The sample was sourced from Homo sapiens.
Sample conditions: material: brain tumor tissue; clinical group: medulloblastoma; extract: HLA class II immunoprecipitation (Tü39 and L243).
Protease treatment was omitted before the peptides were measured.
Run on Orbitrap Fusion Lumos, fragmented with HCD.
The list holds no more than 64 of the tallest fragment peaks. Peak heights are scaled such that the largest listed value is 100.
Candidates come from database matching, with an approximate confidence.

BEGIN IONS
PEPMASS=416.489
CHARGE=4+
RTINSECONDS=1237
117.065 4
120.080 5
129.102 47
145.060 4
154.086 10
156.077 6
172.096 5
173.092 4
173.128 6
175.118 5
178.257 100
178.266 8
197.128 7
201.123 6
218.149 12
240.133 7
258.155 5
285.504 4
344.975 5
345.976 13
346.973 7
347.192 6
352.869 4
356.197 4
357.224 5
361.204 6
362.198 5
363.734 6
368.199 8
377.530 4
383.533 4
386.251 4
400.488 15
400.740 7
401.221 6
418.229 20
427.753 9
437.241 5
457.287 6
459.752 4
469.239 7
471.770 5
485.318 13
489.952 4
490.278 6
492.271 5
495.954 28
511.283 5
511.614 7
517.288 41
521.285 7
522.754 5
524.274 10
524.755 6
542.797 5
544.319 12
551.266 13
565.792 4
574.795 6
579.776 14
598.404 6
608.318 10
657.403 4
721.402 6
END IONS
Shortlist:
1. ISRIKQSELSAKM(ox)R	0.99
Mods: oxidation on M13
Monoisotopic mass: 1661.9247 Da
Matched intensity: 31%
Protein match: Apolipoprotein C-I (APOC1, P02654)
Organism: Homo sapiens
Neutral mass: 1661.927 Da
Order not fixed by the main ion series: I4-K5, S7-E8, A11-M13
Ions assigned: 173.128 (a2); 175.118 (y1); 201.123 (b2); 258.155 (y2-CH4SO); 357.224 (b3); 361.204 (y6++); 363.734 (b6++); 386.251 (y3-CH4SO); 400.488 (parent-CH4SO++++); 400.740 (parent-CH4SO++++ 13C); 437.241 (y8-CH4SO++); 457.287 (y4-CH4SO); 469.239 (y8++); 471.770 (b8++); 485.318 (internal SRIK); 517.288 (y13+++); 521.285 (y4); 524.755 (y9-NH3++); 544.319 (y5-CH4SO); 598.404 (b5); 608.318 (y5); 657.403 (y6-CH4SO); 721.402 (y6)